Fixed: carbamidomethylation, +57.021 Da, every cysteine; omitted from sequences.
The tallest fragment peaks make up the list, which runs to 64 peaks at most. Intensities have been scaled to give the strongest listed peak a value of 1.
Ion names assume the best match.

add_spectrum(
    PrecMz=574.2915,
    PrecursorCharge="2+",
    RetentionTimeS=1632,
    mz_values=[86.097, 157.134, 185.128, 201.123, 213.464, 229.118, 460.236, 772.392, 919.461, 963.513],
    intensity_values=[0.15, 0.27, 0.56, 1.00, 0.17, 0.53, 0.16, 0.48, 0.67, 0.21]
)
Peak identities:
772.392,y7
919.461,y8 +F
460.236,y8^2
229.118,b2 +VE
201.123,a2
Possible sequences:
1. VEFDAERGPK - 0.60
Measured neutral mass: 1146.568 Da

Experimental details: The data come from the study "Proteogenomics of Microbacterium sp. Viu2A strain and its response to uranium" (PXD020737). Sample source (organism): Microbacterium sp. The sample: strain: Viu2A. enzyme=trypsin. Data acquired on Q Exactive HF.